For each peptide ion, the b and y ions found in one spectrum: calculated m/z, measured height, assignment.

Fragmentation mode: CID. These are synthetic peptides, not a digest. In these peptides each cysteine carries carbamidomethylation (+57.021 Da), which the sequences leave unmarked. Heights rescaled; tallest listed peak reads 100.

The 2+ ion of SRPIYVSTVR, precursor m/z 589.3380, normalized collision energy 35
175.119 ... 4 y1; 244.140 ... 16 b2; 274.187 ... 1 y2; 281.171 ... 1 y5 2+;
309.174 ... 1 b5 2+; 341.193 ... 1 b3; 358.708 ... 2 b6 2+; 375.235 ... 1 y3;
402.224 ... 1 b7 2+; 419.245 ... 1 y7 2+; 452.748 ... 1 b8 2+; 454.277 ... 1 b4;
462.267 ... 3 y4; 467.771 ... 10 y8 2+; 502.282 ... 1 b9 2+; 545.822 ... 3 y9 2+;
561.336 ... 6 y5; 617.341 ... 4 b5; 716.409 ... 6 b6; 724.399 ... 13 y6;
803.441 ... 3 b7; 837.483 ... 2 y7; 904.489 ... 5 b8; 934.536 ... 100 y8;
1003.557 ... 13 b9

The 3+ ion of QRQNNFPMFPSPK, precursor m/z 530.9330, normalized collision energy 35
166.102 ... 1 y3 2+; 207.116 ... 1 b3 2+; 214.629 ... 1 y4 2+; 244.166 ... 2 y2;
264.138 ... 1 b4 2+; 285.167 ... 4 b2; 288.163 ... 1 y5 2+; 321.159 ... 11 b5 2+;
331.198 ... 4 y3; 353.683 ... 1 y6 2+; 394.694 ... 90 b6 2+; 402.210 ... 61 y7 2+;
413.226 ... 2 b3; 428.250 ... 9 y4; 443.220 ... 8 b7 2+; 475.744 ... 9 y8 2+;
508.740 ... 12 b8 2+; 527.268 ... 1 b4; 575.319 ... 9 y5; 582.274 ... 4 b9 2+;
589.787 ... 1 y10 2+; 630.801 ... 2 b10 2+; 641.311 ... 8 b5; 653.816 ... 4 y11 2+;
674.317 ... 5 b11 2+; 706.359 ... 9 y6; 722.843 ... 2 b12 2+; 788.380 ... 18 b6;
803.412 ... 100 y7; 885.433 ... 1 b7; 950.480 ... 2 y8

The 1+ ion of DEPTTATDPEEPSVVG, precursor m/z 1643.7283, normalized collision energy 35
458.261 ... 1 y5; 544.225 ... 1 b5; 587.304 ... 10 y6; 615.262 ... 3 b6;
716.310 ... 3 b7; 716.346 ... 3 y7; 813.399 ... 68 y8; 831.337 ... 11 b8;
928.389 ... 12 b9; 928.426 ... 12 y9; 1029.474 ... 5 y10; 1057.432 ... 11 b10;
1100.511 ... 5 y11; 1186.475 ... 100 b11; 1201.558 ... 5 y12; 1283.527 ... 2 b12;
1302.606 ... 1 y13; 1370.559 ... 6 b13; 1399.659 ... 42 y14; 1469.628 ... 54 b14;
1528.701 ... 2 y15; 1568.696 ... 75 b15

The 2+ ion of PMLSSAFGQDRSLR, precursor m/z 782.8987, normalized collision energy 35
229.101 ... 8 b2; 288.203 ... 4 y2; 342.185 ... 12 b3; 375.235 ... 44 y3;
416.225 ... 1 y7 2+; 429.217 ... 10 b4; 489.759 ... 10 y8 2+; 516.249 ... 5 b5;
525.278 ... 9 y9 2+; 531.336 ... 100 y4; 568.794 ... 7 y10 2+; 587.286 ... 7 b6;
595.785 ... 4 b11 2+; 612.310 ... 16 y11 2+; 639.301 ... 3 b12 2+; 646.363 ... 2 y5;
668.852 ... 26 y12 2+; 695.843 ... 5 b13 2+; 734.354 ... 25 b7; 734.372 ... 25 y13 2+;
791.376 ... 2 b8; 831.443 ... 5 y7; 919.434 ... 11 b9; 978.512 ... 6 y8;
1034.461 ... 82 b10; 1049.549 ... 5 y9; 1136.581 ... 4 y10; 1190.562 ... 13 b11;
1223.613 ... 3 y11; 1277.594 ... 9 b12; 1336.697 ... 2 y12; 1390.678 ... 36 b13;
1467.737 ... 1 y13

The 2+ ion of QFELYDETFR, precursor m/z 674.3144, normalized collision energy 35
276.134 ... 7 b2; 322.187 ... 9 y2; 334.156 ... 1 y5 2+; 405.177 ... 8 b3;
415.688 ... 1 y6 2+; 423.235 ... 17 y3; 472.230 ... 4 y7 2+; 518.261 ... 8 b4;
536.751 ... 5 y8 2+; 552.278 ... 19 y4; 610.285 ... 4 y9 2+; 667.305 ... 87 y5;
681.324 ... 2 b5; 796.351 ... 3 b6; 830.368 ... 100 y6; 925.394 ... 2 b7;
943.452 ... 31 y7; 1026.442 ... 1 b8; 1072.495 ... 28 y8; 1173.510 ... 1 b9;
1219.563 ... 5 y9

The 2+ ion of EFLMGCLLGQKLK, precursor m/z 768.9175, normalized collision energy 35
260.197 ... 11 y2; 277.118 ... 24 b2; 388.292 ... 18 y3; 390.202 ... 16 b3;
400.274 ... 5 y7 2+; 480.289 ... 6 y8 2+; 508.800 ... 17 y9 2+; 516.350 ... 9 y4;
521.243 ... 8 b4; 573.372 ... 97 y5; 574.320 ... 49 y10 2+; 578.264 ... 9 b5;
630.862 ... 72 y11 2+; 639.323 ... 8 b11 2+; 686.456 ... 39 y6; 695.865 ... 15 b12 2+;
704.396 ... 39 y12 2+; 738.295 ... 42 b6; 799.540 ... 14 y7; 851.379 ... 10 b7;
959.571 ... 23 y8; 964.463 ... 16 b8; 1016.592 ... 100 y9; 1021.485 ... 8 b9;
1147.633 ... 43 y10; 1149.543 ... 12 b10; 1260.717 ... 15 y11; 1277.638 ... 9 b11;
1390.722 ... 20 b12; 1407.785 ... 4 y12

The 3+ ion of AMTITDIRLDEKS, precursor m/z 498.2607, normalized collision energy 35
203.085 ... 5 b2; 234.145 ... 2 y2; 296.153 ... 1 y5 2+; 304.133 ... 2 b3;
363.187 ... 4 y3; 374.203 ... 16 y6 2+; 417.217 ... 2 b4; 430.745 ... 57 y7 2+;
451.742 ... 4 b8 2+; 478.214 ... 1 y4; 488.259 ... 3 y8 2+; 508.284 ... 1 b9 2+;
518.264 ... 1 b5; 538.783 ... 15 y9 2+; 565.797 ... 1 b10 2+; 591.298 ... 1 y5;
595.325 ... 16 y10 2+; 630.319 ... 17 b11 2+; 633.291 ... 2 b6; 645.849 ... 100 y11 2+;
694.366 ... 54 b12 2+; 711.369 ... 2 y12 2+; 746.375 ... 13 b7; 747.400 ... 6 y6;
860.484 ... 1 y7; 902.476 ... 1 b8